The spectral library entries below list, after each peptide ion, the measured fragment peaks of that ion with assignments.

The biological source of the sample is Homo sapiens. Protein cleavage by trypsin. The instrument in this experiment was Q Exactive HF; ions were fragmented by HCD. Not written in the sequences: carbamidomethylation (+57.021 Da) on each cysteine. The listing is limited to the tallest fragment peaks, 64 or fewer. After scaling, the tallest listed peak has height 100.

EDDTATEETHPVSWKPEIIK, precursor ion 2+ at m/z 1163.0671
<peaks>
175.119 / 12
227.102 / 18 "internal PE"
278.114 / 12
340.189 / 23 "internal PEI"
373.281 / 11 "y3"
391.199 / 14
443.141 / 10 "b4-H2O"
453.271 / 11 "internal PEII"
510.253 / 12
549.275 / 10
555.265 / 10
599.377 / 79 "y5"
604.280 / 17
715.354 / 14
727.470 / 17 "y6"
744.272 / 10 "b7-H2O"
762.286 / 10 "b7"
891.329 / 10 "b8"
897.469 / 11 "y15 2+"
974.355 / 13 "b9-H2O"
983.518 / 20 "y17 2+"
992.375 / 10 "b9"
1000.588 / 22 "y8"
1033.459 / 11 "b18 2+"
1041.035 / 14 "y18 2+"
1081.498 / 13 "b19-NH3 2+"
1088.458 / 79
1089.465 / 84
1090.023 / 12 "b19 2+"
1101.427 / 24
1111.400 / 26 "b10-H2O"
1119.578 / 10
1129.429 / 43 "b10"
1145.554 / 35
1154.071 / 60 "precursor-H2O 2+"
1155.049 / 55
1196.709 / 100 "y10"
1201.548 / 17
1202.546 / 20
1308.550 / 15
1325.550 / 24 "b12"
1326.569 / 17
1330.594 / 10
1331.589 / 17
1333.777 / 29 "y11"
1365.582 / 13
1434.804 / 18 "y12"
1460.629 / 18
1561.686 / 11
1563.835 / 13 "y13"
1580.657 / 13 "b14-H2O"
1598.661 / 17 "b14"
1617.699 / 10
1618.717 / 17
1674.726 / 19
1675.732 / 52
1708.746 / 11 "b15-H2O"
1709.771 / 10
1723.845 / 18
1726.768 / 37 "b15"
1775.795 / 20
1776.780 / 62
1777.756 / 31
1875.825 / 14
</peaks>
Match probability: 99%

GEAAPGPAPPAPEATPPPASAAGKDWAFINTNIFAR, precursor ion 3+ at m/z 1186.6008
<peaks>
252.134 / 11 "internal PGP"
258.109 / 27 "b3"
266.150 / 8 "internal PAP"
295.177 / 16
323.172 / 48 "internal APGP"
329.145 / 8 "b4"
393.226 / 8 "y3"
420.225 / 8 "internal PGPAP"
509.235 / 9
580.276 / 7 "b7"
588.315 / 22
623.317 / 8 "a8"
633.301 / 11 "b8-H2O"
645.335 / 8
646.324 / 11
651.310 / 41 "b8"
664.331 / 25
777.417 / 8
835.443 / 18 "y7"
899.999 / 10
916.455 / 14 "b11"
948.526 / 16 "y8"
968.494 / 8 "y18-NH3 2+"
969.840 / 44
986.494 / 27
1011.498 / 8
1026.511 / 7
1071.547 / 9
1074.056 / 13 "y20 2+"
1077.233 / 41
1077.565 / 100
1095.596 / 29 "y9"
1101.245 / 9
1101.596 / 8
1101.869 / 9
1122.588 / 71 "y21 2+"
1166.633 / 24 "y10"
1173.609 / 9
1296.622 / 8 "b15-H2O"
1314.636 / 15 "b15"
1321.687 / 32 "y25 2+"
1323.169 / 17
1352.710 / 35 "y11"
1357.705 / 12
1405.761 / 14
1406.216 / 22
1406.741 / 19
1433.772 / 9
1445.759 / 12
1454.269 / 95
1467.742 / 31 "y12"
1522.768 / 7
1523.745 / 10
1538.815 / 13
1567.324 / 11
1595.813 / 7
1615.352 / 14
1615.855 / 37
1652.857 / 16 "y14"
1723.893 / 12 "y15"
2050.077 / 8
2147.103 / 11 "y20"
2148.116 / 15 "y20 13C"
2244.208 / 30
</peaks>
Match probability: 99%

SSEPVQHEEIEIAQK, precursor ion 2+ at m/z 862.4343
<peaks>
129.102 / 30 "y1-H2O"
130.086 / 13 "y1-NH3"
147.113 / 37 "y1"
157.061 / 9 "b2-H2O"
169.134 / 16 "internal PV-CO"
175.072 / 9 "b2"
175.119 / 9
197.129 / 11 "internal PV"
200.102 / 9 "internal AQ"
227.103 / 11 "internal EP"
240.134 / 9
257.161 / 21 "y2-H2O"
258.144 / 31 "y2-NH3"
275.172 / 23 "y2"
286.104 / 19 "b3-H2O"
304.113 / 10 "b3"
325.188 / 25 "internal PVQ"
346.210 / 54 "y3"
401.166 / 10 "b4"
421.256 / 9
459.293 / 25 "y4"
500.235 / 11 "b5"
536.284 / 11
588.337 / 18 "y5"
603.811 / 15 "y10-H2O 2+"
633.282 / 14 "b11 2+"
638.277 / 10
701.423 / 11 "y6"
702.359 / 12 "y12-NH3 2+"
702.864 / 13 "y12-NH3 2+ 13C"
710.876 / 100 "y12 2+"
737.354 / 8 "a7"
748.333 / 8 "b7-NH3"
751.368 / 8
753.836 / 10
765.353 / 15 "b7"
766.381 / 19
766.893 / 17 "y13-NH3 2+"
775.389 / 7 "y13 2+"
822.411 / 8
830.467 / 18 "y7"
833.415 / 11
844.407 / 9
845.384 / 39
853.425 / 19 "precursor-H2O 2+"
853.919 / 33 "precursor-NH3 2+"
854.407 / 25
894.399 / 14 "b8"
950.457 / 7
959.507 / 32 "y8"
962.457 / 23
1023.441 / 23 "b9"
1075.544 / 11
1096.564 / 57 "y9"
1136.521 / 25 "b10"
1146.579 / 12
1207.603 / 16 "y10-NH3"
1224.622 / 21 "y10"
1265.567 / 54 "b11"
1369.630 / 8
1378.653 / 26 "b12"
1420.749 / 19 "y12"
1449.689 / 23 "b13"
1451.672 / 8
</peaks>
Match probability: 99%

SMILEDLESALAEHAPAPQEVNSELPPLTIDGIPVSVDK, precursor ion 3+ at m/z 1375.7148
<peaks>
332.164 / 5 "b3"
448.241 / 7 "y4"
637.351 / 8
644.363 / 49 "y6"
689.312 / 7 "b6"
725.911 / 57 "y14 2+"
802.398 / 5 "b7"
807.466 / 16
808.455 / 6
814.472 / 13 "y8"
897.429 / 5
929.496 / 11 "y9"
931.442 / 5 "b8"
1042.571 / 5 "y10"
1047.531 / 15
1050.553 / 7
1071.504 / 8 "b10-H2O"
1114.546 / 13
1143.621 / 12 "y11"
1144.589 / 5
1194.591 / 8
1202.588 / 6 "b11"
1213.584 / 5
1238.344 / 6
1273.606 / 5
1304.702 / 7
1309.632 / 9
1325.669 / 7
1331.659 / 8
1332.027 / 6
1343.662 / 5
1353.772 / 13 "y13"
1354.745 / 8
1358.662 / 5
1364.696 / 6
1366.665 / 7
1367.643 / 6
1402.678 / 5 "b13"
1422.695 / 8
1432.793 / 7 "y14-H2O"
1450.819 / 100 "y14"
1473.699 / 6
1474.716 / 6
1539.745 / 9 "b14"
1563.923 / 8 "y15"
1564.861 / 7
1580.749 / 6
1610.793 / 14 "b15"
1611.762 / 10
1632.357 / 5
1744.836 / 6
1750.881 / 6 "a17"
1751.865 / 7
1752.823 / 6
1761.828 / 6
1778.875 / 31 "b17"
1781.909 / 5
1893.984 / 6 "y18"
2005.010 / 5
2134.014 / 5
2196.006 / 6
2197.045 / 6
2232.084 / 6 "b21"
2675.306 / 19 "b25"
</peaks>
Match probability: 99%